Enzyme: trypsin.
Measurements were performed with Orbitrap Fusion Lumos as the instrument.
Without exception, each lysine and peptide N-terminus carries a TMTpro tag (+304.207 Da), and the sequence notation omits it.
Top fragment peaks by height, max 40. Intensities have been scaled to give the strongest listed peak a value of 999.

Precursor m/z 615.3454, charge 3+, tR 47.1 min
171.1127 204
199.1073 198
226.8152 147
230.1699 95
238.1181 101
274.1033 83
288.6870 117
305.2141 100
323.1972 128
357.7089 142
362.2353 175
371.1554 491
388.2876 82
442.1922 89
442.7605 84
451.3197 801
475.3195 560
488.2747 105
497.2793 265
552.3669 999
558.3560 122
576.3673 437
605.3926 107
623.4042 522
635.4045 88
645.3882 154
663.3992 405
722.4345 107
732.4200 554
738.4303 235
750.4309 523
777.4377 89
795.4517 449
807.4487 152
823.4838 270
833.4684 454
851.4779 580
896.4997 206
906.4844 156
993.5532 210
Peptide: GLTSSTPTGDATK (0.99)
Formula: C66[13C]14H136N16[15N]4O28
Theoretical neutral mass: 1843.0184 Da
Precursor error: -2.2 ppm
Explained intensity: 89%
Bond coverage: 12 of 12
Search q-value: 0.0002
Precursor neutral mass: 1843.014 Da
Fragment annotation: y2 (552.3669), y1 (451.3197), b6 (851.4779), b2 (475.3195), b5-H2O (732.4200), b5 (750.4309), y3 (623.4042), internal-PTGD (371.1554), b6-H2O (833.4684), y5 (795.4517), b3 (576.3673), b4 (663.3992), a6 (823.4838), y7++ (497.2793), y4 (738.4303), y7 (993.5532), y6 (896.4997), internal-TP-CO (171.1127), internal-TP (199.1073), b1 (362.2353), b4-H2O (645.3882), b3-H2O (558.3560), y3-H2O (605.3926), a5 (722.4345), y7-H2O++ (488.2747), tag ion (305.2141), internal-PTGDA (442.1922), y5-H2O (777.4377), a4 (635.4045), internal-TGD (274.1033)